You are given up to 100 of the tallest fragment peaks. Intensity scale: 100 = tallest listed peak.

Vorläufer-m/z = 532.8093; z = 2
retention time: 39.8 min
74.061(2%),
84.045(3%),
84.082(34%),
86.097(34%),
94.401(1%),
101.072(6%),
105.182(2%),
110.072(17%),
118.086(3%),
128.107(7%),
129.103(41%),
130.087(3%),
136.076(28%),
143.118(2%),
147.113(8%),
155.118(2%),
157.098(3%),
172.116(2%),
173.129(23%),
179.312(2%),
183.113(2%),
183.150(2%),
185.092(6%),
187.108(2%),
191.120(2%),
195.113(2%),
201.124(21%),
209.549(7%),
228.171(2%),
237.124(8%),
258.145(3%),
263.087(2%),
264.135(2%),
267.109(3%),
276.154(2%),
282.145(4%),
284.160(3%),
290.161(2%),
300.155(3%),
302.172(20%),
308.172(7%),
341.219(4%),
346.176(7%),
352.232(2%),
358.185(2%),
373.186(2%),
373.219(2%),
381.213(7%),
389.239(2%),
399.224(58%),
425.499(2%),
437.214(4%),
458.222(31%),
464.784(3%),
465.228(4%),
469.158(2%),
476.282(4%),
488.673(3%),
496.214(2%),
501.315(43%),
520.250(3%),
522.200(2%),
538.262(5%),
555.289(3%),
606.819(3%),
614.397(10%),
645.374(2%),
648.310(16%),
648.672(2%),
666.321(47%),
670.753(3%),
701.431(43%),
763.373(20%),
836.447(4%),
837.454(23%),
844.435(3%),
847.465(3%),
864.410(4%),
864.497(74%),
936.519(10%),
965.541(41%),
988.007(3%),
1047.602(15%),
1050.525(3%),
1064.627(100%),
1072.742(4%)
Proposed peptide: VTYSLPRTK (confident, 99%)
Calculated mass: 1063.6026 Da; Protein's organism: Homo sapiens; Order not fixed by the main ion series: P6-T8
Fragment assignments: 74.061 imm T, 84.082 imm K-17, 86.097 imm L/I, 129.103 y1-18, 130.087 y1-17, 136.076 imm Y, 147.113 y1, 173.129 a2, 183.113 b2-18, 201.124 b2, 346.176 b3-18, 501.315 y4, 614.397 y5, 701.431 y6, 847.465 y7-17, 864.497 y7, 965.541 y8

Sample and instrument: The sample was obtained from Homo sapiens. Conditions of this sample: material: lung tumor tissue; clinical group: non-small cell lung carcinoma; extract: MHC class I immunoprecipitation (W6/32), eluted peptides. Note that the peptides were measured with no protease digestion. The mass spectrometer was orbitrap.